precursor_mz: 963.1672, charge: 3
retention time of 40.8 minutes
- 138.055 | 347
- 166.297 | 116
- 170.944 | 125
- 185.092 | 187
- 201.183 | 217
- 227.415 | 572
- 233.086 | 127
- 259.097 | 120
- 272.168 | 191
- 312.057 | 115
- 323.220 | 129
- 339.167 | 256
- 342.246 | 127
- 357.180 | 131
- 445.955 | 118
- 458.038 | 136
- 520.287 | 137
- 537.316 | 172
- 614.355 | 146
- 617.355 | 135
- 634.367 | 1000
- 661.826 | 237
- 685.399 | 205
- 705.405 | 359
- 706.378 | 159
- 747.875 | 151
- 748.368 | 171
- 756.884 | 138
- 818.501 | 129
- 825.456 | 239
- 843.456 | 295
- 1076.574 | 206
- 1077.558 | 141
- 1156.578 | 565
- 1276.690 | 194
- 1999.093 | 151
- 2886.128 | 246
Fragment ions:
- y(2) +PR, 272.168
- y(5) +PPA, 537.316
- y(6) +P, 634.367
- y(7) +A, 705.405
- y(8) +L, 818.501
- y(10) +EE, 1076.574
- y(12) +TV, 1276.690
- b(3) +(itraq8)-THA, 614.355
- b(4) +A, 685.399
- b(6) +GT, 843.456
- b(9) +PSE, 1156.578
- b(13) 2+, 756.884
- y(5)-NH3, 520.287
- b(6)-H2O, 825.456
- b(11)-H2O 2+, 661.826
- b(13)-H2O 2+, 747.875
- int. PS, 185.092
- int. PSAT, 357.180
Likeliest peptide: (itraq8)-THAAGTPSEPSATVTVEELAPPPAPR
Probability correct: 0.90
PTMs: an iTRAQ 8-plex tag on the N-terminus
Calculated mass: 2886.5030 Da
Share of listed intensity explained: 57%
Cleavages seen: 12 of 25
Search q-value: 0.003

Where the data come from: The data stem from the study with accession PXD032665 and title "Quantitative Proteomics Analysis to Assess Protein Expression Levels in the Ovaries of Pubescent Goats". Species sampled: Capra hircus. Experimental condition: strain: Anhui white goat; material: ovary; itraq mix: prepubertal and pubertal ovaries. The proteins had been digested by trypsin. Recorded on Q Exactive HF.